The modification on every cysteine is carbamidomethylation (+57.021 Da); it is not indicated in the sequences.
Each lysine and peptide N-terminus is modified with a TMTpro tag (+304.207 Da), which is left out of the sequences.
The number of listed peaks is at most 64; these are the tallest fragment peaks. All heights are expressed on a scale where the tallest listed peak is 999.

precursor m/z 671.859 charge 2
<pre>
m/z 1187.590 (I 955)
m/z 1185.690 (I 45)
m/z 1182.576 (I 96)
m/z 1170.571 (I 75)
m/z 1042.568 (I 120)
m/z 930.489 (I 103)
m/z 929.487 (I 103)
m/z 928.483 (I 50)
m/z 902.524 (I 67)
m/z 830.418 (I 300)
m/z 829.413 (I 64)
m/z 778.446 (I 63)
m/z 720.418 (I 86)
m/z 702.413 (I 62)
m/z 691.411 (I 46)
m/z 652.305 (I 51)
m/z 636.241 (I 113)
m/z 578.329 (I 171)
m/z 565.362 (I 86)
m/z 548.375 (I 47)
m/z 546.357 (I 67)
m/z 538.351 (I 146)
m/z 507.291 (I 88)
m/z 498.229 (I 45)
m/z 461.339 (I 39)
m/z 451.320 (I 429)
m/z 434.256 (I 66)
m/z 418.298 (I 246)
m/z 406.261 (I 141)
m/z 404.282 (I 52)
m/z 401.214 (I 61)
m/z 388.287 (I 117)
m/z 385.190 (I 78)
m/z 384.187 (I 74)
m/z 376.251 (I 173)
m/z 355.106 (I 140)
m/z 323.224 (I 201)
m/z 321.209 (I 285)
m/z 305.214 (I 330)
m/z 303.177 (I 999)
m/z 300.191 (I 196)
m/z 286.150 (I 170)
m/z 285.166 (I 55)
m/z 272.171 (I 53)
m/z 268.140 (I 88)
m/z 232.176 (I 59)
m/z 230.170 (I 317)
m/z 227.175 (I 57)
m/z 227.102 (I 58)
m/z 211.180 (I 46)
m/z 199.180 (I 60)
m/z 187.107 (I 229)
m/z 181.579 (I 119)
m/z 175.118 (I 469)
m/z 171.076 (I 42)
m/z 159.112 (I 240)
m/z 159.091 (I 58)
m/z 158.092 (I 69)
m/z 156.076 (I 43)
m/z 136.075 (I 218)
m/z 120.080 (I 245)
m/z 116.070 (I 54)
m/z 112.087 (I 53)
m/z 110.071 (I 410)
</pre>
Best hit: AMALSFDQR
Match probability: 99%
Formula: C52[13C]7H96N14[15N]2O17S
Theoretical neutral mass: 1341.7036 Da
Share of listed intensity explained: 30%
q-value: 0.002
Organism: Mus musculus
Peaks accounted for:
<pre>
m/z 1187.590 (I 955) [?]
m/z 1185.690 (I 45) [?]
m/z 1182.576 (I 96) [?]
m/z 1170.571 (I 75) [?]
m/z 1042.568 (I 120) [?]
m/z 930.489 (I 103) [?]
m/z 929.487 (I 103) [?]
m/z 928.483 (I 50) [?]
m/z 902.524 (I 67) [?]
m/z 830.418 (I 300) [?]
m/z 829.413 (I 64) [?]
m/z 778.446 (I 63) [b(5)]
m/z 720.418 (I 86) [?]
m/z 702.413 (I 62) [?]
m/z 691.411 (I 46) [b(4)]
m/z 652.305 (I 51) [y(5)]
m/z 636.241 (I 113) [?]
m/z 578.329 (I 171) [b(3)]
m/z 565.362 (I 86) [?]
m/z 548.375 (I 47) [?]
m/z 546.357 (I 67) [?]
m/z 538.351 (I 146) [?]
m/z 507.291 (I 88) [b(2)]
m/z 498.229 (I 45) [?]
m/z 461.339 (I 39) [?]
m/z 451.320 (I 429) [?]
m/z 434.256 (I 66) [?]
m/z 418.298 (I 246) [?]
m/z 406.261 (I 141) [?]
m/z 404.282 (I 52) [?]
m/z 401.214 (I 61) [?]
m/z 388.287 (I 117) [?]
m/z 385.190 (I 78) [?]
m/z 384.187 (I 74) [?]
m/z 376.251 (I 173) [b(1)]
m/z 355.106 (I 140) [?]
m/z 323.224 (I 201) [?]
m/z 321.209 (I 285) [?]
m/z 305.214 (I 330) [whole tag]
m/z 303.177 (I 999) [y(2)]
m/z 300.191 (I 196) [?]
m/z 286.150 (I 170) [y(2)-NH3]
m/z 285.166 (I 55) [y(2)-H2O]
m/z 272.171 (I 53) [?]
m/z 268.140 (I 88) [?]
m/z 232.176 (I 59) [?]
m/z 230.170 (I 317) [?]
m/z 227.175 (I 57) [?]
m/z 227.102 (I 58) [?]
m/z 211.180 (I 46) [?]
m/z 199.180 (I 60) [?]
m/z 187.107 (I 229) [?]
m/z 181.579 (I 119) [?]
m/z 175.118 (I 469) [y(1)]
m/z 171.076 (I 42) [?]
m/z 159.112 (I 240) [?]
m/z 159.091 (I 58) [?]
m/z 158.092 (I 69) [y(1)-NH3]
m/z 156.076 (I 43) [?]
m/z 136.075 (I 218) [?]
m/z 120.080 (I 245) [imm. F]
m/z 116.070 (I 54) [?]
m/z 112.087 (I 53) [imm. R-NH3]
m/z 110.071 (I 410) [?]
</pre>

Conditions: Organism: Mus musculus. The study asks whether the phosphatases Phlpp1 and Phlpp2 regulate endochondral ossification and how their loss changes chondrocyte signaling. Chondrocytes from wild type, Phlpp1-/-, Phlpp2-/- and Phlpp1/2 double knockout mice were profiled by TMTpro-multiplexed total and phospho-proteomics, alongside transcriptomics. Recorded for this sample: material: chondrocytes; extract: total protein (unenriched); fraction: 09. Proteins were digested with trypsin. The instrument in this experiment was Orbitrap Fusion Lumos.